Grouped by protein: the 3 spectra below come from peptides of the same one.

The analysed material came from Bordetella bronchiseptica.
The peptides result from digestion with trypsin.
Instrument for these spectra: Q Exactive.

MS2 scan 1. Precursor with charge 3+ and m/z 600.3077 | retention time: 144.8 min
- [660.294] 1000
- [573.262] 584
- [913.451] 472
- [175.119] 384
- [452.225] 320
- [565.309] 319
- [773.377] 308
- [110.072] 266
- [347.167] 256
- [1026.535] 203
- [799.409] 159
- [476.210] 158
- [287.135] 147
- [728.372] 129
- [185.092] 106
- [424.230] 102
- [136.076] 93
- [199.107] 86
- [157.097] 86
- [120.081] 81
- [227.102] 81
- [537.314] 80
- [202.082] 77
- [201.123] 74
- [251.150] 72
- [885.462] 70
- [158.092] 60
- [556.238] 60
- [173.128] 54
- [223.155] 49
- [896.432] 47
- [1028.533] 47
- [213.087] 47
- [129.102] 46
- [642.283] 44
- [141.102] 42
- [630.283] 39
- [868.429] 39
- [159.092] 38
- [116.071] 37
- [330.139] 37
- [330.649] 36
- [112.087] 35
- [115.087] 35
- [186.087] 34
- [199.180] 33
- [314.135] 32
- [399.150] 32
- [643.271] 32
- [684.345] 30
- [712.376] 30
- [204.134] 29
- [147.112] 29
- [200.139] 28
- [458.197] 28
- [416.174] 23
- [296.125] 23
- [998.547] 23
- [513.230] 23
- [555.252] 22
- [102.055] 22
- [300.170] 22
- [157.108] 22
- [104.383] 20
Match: SNLHIYANIISPEGDR, 0.99
Ion assignments: 660.294 y6; 573.262 y5; 913.451 b8; 175.119 y1; 452.225 b4; 565.309 b5; 773.377 y7; 110.072 H immonium; 347.167 y3; 1026.535 b9; 799.409 b7; 476.210 y4; 287.135 y5^2; 728.372 b6; 185.092 int SP; 424.230 a4; 136.076 Y immonium; 199.107 int PE-CO; 157.097 int SP-CO; 227.102 int PE; 537.314 a5; 202.082 b2; 201.123 int IS; 251.150 int LH; 885.462 a8; 158.092 y1-NH3; 556.238 y5-NH3; 173.128 int IS-CO; 223.155 int LH-CO; 896.432 b8-NH3; 642.283 y6-H2O; 330.139 y3-NH3; 330.649 y6^2; 112.087 R-NH3 immonium; 186.087 int AN; 314.135 int SPE; 399.150 int PEGD; 643.271 y6-NH3; 458.197 y4-H2O; 296.125 int SPE-H2O; 998.547 a9; 555.252 y5-H2O; 102.055 E immonium; 157.108 y1-H2O

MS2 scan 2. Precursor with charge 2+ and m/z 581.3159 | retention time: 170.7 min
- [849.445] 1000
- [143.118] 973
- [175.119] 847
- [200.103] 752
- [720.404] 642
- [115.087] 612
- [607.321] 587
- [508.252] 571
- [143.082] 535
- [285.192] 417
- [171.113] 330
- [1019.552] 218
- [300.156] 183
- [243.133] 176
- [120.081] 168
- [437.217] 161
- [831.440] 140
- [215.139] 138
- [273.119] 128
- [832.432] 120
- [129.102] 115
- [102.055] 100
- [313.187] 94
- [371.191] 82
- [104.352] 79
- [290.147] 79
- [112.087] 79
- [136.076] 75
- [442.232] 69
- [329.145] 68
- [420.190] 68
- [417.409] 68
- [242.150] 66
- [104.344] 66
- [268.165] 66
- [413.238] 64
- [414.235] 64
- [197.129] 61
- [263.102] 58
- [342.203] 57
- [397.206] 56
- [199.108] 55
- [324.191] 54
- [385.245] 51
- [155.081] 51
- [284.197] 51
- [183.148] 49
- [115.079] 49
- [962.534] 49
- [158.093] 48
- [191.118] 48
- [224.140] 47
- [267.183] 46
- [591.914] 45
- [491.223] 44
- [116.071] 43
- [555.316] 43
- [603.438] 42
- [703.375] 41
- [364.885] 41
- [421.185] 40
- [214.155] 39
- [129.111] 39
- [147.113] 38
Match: AAGIELVAFDR, 0.99
Ion assignments: 849.445 y7; 143.118 int GI-CO; 175.119 y1; 200.103 b3; 720.404 y6; 115.087 a2; 607.321 y5; 508.252 y4; 143.082 b2; 285.192 a4; 171.113 int GI; 1019.552 y9; 300.156 int GIE; 243.133 int IE; 120.081 F immonium; 437.217 y3; 831.440 y7-H2O; 215.139 int IE-CO; 273.119 y2-NH3; 102.055 E immonium; 313.187 b4; 371.191 int AGIE; 290.147 y2; 112.087 R-NH3 immonium; 442.232 b5; 420.190 y3-NH3; 242.150 int AGI; 413.238 int GIEL; 414.235 a5; 263.102 int FD; 342.203 int ELV; 324.191 int ELV-H2O; 284.197 int LVA; 962.534 y8; 158.093 y1-NH3; 491.223 y4-NH3; 555.316 b6; 703.375 y6-NH3

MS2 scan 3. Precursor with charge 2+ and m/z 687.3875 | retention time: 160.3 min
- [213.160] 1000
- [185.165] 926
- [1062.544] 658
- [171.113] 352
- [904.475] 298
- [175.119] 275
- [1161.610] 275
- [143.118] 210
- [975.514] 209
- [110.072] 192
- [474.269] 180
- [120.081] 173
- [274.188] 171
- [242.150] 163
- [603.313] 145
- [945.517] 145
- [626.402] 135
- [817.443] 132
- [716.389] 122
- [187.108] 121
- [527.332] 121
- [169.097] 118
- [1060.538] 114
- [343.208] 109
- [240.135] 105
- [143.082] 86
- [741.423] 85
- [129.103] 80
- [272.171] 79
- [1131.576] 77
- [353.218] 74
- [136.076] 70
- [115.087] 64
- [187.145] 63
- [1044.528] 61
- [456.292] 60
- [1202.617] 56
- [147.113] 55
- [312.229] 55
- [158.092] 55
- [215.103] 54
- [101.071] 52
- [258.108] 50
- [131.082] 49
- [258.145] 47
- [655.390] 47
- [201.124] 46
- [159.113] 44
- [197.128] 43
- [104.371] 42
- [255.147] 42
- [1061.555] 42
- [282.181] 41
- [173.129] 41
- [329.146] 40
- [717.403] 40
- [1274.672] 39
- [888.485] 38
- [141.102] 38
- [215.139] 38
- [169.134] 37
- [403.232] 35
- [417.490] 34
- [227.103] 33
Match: VLVSASTLEAEVR, 0.99
Ion assignments: 213.160 b2; 185.165 a2; 1062.544 y10; 904.475 y8; 175.119 y1; 1161.610 y11; 975.514 y9; 474.269 y4; 274.188 y2; 603.313 y5; 817.443 y7; 716.389 y6; 187.108 int VS; 169.097 int VS-H2O; 240.135 int VSA-H2O; 187.145 int TL-CO; 1044.528 y10-H2O; 312.229 b3; 158.092 y1-NH3; 258.145 int VSA; 159.113 int VS-CO; 197.128 int TL-H2O; 215.139 int TL; 403.232 y3

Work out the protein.
Large ribosomal subunit protein uL18 (rplR, Q7WRA7).

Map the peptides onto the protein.
SNLHIYANIISPEGDR (31-46), VLVSASTLEAEVR (47-59), AAGIELVAFDR (87-97).

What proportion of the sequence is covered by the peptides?
Coverage = 40/120 residues = 33%.